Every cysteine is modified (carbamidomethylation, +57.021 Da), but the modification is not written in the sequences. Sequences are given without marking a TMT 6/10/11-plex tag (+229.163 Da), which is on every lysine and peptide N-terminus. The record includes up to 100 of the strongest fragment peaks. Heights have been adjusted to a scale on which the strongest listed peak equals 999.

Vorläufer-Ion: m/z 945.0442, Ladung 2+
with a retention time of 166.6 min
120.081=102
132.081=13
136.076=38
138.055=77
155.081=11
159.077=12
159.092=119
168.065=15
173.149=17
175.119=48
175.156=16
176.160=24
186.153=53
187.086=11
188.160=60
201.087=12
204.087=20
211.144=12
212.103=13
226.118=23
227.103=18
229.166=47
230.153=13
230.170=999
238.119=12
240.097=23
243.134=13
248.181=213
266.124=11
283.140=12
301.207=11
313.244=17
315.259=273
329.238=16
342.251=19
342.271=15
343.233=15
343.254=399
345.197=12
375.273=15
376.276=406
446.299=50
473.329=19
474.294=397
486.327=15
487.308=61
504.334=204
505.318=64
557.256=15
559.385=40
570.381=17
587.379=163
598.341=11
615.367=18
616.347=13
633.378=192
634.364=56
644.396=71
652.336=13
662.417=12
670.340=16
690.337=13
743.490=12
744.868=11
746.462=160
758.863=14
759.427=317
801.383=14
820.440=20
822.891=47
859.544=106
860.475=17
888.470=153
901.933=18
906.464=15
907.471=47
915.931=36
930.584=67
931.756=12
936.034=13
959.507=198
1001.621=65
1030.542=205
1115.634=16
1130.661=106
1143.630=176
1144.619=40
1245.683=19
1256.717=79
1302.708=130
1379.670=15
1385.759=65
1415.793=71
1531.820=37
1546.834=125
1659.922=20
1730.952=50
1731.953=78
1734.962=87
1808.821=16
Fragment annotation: 376.276 -> y1 +K, 504.334 -> y2 +Q, 633.378 -> y3 +E, 746.462 -> y4 +L, 859.544 -> y5 +L, 930.584 -> y6 +A, 1001.621 -> y7 +A, 1130.661 -> y8 +E, 1245.683 -> y9 +D, 1302.708 -> y10 +G, 1415.793 -> y11 +L, 1546.834 -> y12 +M, 343.254 -> b1 +I, 474.294 -> b2 +M, 587.379 -> b3 +L, 644.396 -> b4 +G, 759.427 -> b5 +D, 888.470 -> b6 +E, 959.507 -> b7 +A, 1030.542 -> b8 +A, 1143.630 -> b9 +L, 1256.717 -> b10 +L, 1385.759 -> b11 +E, 486.327 -> y2-H2O, 487.308 -> y2-NH3, 615.367 -> y3-H2O, 616.347 -> y3-NH3, 315.259 -> a1, 446.299 -> a2, 559.385 -> a3, 860.475 -> a6, 1115.634 -> a9, 936.034 -> prec-H2O^2, 201.087 -> internal EA, 243.134 -> internal LE, 230.170 -> cleaved tag
Top hit: IMLGDEAALLEQK
Certainty: very strong
Calculated monoisotopic mass: 1888.0745 Da | Precursor mass error: -0.4 ppm | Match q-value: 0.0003 | From protein: Nuclear pore complex protein Nup85 (NUP85, Q9BW27) | Position in protein: 286-298 | Stretches of unproven order: none

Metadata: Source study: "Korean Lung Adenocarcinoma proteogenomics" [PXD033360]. Sample: Homo sapiens. Recorded for this sample: material: lung tissue; clinical group: never-smoker lung adenocarcinoma without EGFR or ALK alteration; extract: tryptic peptides, high-pH reversed-phase fraction, global proteome; fraction: 20. Proteolytic enzyme: trypsin. Measured on Q Exactive (HCD).